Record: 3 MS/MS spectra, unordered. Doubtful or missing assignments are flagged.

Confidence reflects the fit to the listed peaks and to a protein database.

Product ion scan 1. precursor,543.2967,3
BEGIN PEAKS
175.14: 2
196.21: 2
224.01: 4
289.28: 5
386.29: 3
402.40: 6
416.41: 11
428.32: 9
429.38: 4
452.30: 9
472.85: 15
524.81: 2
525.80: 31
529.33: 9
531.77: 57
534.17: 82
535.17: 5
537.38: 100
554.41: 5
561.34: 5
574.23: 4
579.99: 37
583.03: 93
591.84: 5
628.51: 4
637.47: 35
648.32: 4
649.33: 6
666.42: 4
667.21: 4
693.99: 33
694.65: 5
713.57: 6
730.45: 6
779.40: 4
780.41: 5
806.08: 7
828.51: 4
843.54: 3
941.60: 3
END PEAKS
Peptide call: QLIN(deam)TLLNRDPSSR
P(correct): 98%
Mods: deamidation on N4
Bond coverage: 9 of 13
Marked peaks: y1+ 175.14, y7++ 416.41, y4-H2O+ 428.32, b4-H2O+ 452.30, y8++ 472.85, b9-H2O++ or b9-NH3++ 525.80, y9++ 529.33, b9++ 534.17, precursor-H2O+++ 537.38, y5+ 561.34, y10++ 579.99, b10-H2O++ 583.03, b10++ 591.84, y11++ 637.47, b6-H2O+ 666.42, y12++ 693.99, b7-NH3+ 780.41

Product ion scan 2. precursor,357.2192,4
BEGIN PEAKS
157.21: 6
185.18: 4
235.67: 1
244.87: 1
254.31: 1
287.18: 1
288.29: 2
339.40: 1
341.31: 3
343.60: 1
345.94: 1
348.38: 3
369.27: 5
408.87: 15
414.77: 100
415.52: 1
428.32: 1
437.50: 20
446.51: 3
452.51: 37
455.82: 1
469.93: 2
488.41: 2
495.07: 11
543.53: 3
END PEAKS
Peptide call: ALRPN(deam)GLSKSLIR
P(correct): 95%
Mods: deamidation on N5
Bond coverage: 7 of 12
Marked peaks: b2+ 185.18, b3+ 341.31, y7++ 408.87, y11+++ 414.77, y8++ 437.50, y12+++ 452.51, y4+ 488.41, y9++ 495.07, y10++ 543.53

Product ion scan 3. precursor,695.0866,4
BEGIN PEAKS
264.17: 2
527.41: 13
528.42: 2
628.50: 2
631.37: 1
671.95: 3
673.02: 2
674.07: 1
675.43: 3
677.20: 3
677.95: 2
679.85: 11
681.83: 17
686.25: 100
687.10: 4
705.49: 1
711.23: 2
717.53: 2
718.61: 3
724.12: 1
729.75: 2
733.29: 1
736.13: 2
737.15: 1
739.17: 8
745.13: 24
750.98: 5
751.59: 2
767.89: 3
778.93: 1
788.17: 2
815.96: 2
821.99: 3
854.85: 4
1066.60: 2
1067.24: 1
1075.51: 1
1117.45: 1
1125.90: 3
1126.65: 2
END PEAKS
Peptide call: not identified

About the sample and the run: Sample from Arabidopsis thaliana. Experimental condition: material: recombinant phototropin2 protein. Enzyme used for proteolysis: trypsin. What were the spectra measured on? LTQ Orbitrap. Fragments were measured at unit resolution, so match them within 0.5 m/z.